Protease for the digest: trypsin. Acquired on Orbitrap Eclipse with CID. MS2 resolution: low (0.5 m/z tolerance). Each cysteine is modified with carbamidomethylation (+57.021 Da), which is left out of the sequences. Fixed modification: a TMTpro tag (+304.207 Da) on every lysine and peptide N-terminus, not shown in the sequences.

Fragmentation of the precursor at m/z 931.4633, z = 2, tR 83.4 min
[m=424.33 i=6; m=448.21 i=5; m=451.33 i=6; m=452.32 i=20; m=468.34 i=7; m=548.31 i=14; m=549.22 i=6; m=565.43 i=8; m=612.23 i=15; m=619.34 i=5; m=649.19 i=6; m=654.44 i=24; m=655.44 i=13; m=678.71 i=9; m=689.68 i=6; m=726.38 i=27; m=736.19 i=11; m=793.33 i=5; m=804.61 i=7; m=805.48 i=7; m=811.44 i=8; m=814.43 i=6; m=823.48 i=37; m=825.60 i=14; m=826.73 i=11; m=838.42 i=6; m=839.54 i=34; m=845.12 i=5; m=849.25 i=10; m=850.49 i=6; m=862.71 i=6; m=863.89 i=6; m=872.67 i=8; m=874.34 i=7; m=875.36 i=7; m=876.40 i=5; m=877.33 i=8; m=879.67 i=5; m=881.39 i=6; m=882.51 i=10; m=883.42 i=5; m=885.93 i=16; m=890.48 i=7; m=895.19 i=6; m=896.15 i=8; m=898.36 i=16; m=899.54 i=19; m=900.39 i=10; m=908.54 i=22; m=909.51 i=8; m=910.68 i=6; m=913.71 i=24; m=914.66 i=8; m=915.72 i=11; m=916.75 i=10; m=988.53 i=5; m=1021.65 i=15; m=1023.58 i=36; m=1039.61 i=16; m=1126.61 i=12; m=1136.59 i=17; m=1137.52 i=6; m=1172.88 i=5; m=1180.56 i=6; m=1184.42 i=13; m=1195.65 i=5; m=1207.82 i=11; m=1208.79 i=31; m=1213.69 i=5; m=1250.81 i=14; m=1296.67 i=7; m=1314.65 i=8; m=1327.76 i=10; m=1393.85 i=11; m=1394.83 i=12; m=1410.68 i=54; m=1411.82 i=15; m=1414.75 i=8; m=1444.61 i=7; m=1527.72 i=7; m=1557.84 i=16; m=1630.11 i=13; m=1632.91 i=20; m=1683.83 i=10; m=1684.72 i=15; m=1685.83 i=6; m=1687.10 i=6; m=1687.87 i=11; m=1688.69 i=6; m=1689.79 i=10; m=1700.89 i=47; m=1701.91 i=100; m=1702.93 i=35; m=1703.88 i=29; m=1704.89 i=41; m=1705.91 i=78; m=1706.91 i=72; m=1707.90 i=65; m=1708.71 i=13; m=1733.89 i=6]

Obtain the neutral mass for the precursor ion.
1860.912 Da, the result of (m/z minus 1.00728) times 2.

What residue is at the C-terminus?
R, that is, arginine.

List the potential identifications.
FCNLSLSSNSLCR, 0.99

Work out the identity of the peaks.
424.33	a_1
448.21	y_3
452.32	b_1
612.23	b_2
726.38	b_3
811.44	a_4
823.48	y_7
839.54	b_4
908.54	b_5-H2O
1021.65	b_6-H2O
1023.58	y_9
1039.61	b_6
1126.61	b_7
1136.59	y_10
1137.52	y_10 13C
1195.65	b_8-H2O
1213.69	b_8
1327.76	b_9
1410.68	y_12
1411.82	y_12 13C
1414.75	b_10
1527.72	b_11
1687.87	b_12
1688.69	b_12 13C

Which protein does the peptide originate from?
eIF-2-alpha kinase GCN2 (EIF2AK4, Q9P2K8), residues 1244 to 1256.

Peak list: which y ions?
y3, y7, y9, y10 and y12.

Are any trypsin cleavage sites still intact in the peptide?
No missed sites.